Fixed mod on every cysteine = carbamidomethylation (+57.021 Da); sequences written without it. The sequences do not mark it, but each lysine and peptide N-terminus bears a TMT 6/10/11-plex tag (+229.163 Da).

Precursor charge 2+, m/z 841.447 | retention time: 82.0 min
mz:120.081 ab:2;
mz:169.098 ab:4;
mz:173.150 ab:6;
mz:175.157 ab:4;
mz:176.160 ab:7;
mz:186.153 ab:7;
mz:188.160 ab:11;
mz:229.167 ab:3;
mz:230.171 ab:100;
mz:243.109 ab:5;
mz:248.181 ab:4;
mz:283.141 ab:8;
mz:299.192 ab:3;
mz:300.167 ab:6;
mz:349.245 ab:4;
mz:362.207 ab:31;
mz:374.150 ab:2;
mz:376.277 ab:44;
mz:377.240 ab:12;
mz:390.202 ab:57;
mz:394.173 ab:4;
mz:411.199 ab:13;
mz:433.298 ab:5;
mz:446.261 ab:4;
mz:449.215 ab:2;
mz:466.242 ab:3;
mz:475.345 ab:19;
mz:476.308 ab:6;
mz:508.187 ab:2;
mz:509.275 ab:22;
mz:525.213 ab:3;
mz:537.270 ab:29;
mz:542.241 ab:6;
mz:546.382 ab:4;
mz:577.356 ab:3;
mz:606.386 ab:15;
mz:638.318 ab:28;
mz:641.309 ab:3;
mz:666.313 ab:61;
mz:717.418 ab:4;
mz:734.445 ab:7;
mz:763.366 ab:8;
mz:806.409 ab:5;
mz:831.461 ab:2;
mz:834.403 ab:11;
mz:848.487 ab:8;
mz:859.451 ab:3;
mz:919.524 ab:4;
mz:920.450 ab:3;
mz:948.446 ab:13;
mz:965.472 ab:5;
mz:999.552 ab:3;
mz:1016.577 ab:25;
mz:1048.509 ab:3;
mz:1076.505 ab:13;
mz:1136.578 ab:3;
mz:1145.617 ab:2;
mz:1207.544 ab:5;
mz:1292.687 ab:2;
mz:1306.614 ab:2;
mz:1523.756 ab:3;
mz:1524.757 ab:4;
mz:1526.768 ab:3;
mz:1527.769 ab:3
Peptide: CFEPANQMVK, almost certain
Chemical formula: C68[13C]8H122N16[15N]2O20S2; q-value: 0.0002; Observed mass: 1680.879 Da; Order not shown by the fragments: none
Explained peaks: immonium F = 120.081 | PA internal = 169.098 | tag ion = 230.171 | NQ internal = 243.109 | PAN internal = 283.141 | a1 = 362.207 | NQM internal = 374.150 | y1 = 376.277 | b1 = 390.202 | PANQ internal = 411.199 | y2 = 475.345 | a2 = 509.275 | b2 = 537.270 | PANQM internal = 542.241 | y3 = 606.386 | a3 = 638.318 | PANQMV internal = 641.309 | b3 = 666.313 | y4-NH3 = 717.418 | y4 = 734.445 | b4 = 763.366 | a5 = 806.409 | y5-NH3 = 831.461 | b5 = 834.403 | y5 = 848.487 | y6 = 919.524 | a6 = 920.450 | b6 = 948.446 | y7-NH3 = 999.552 | y7 = 1016.577 | a7 = 1048.509 | b7 = 1076.505 | y8 = 1145.617 | b8 = 1207.544 | y9 = 1292.687 | b9 = 1306.614

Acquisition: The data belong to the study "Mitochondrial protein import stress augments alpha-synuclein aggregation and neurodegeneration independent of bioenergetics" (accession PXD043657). Organism: Mus musculus. Sample details: material: spinal cord, Triton X-100 insoluble fraction; extract: 0.5% Triton X-100 insoluble fraction. Protease for the digest: trypsin. Instrument = Orbitrap Fusion Lumos.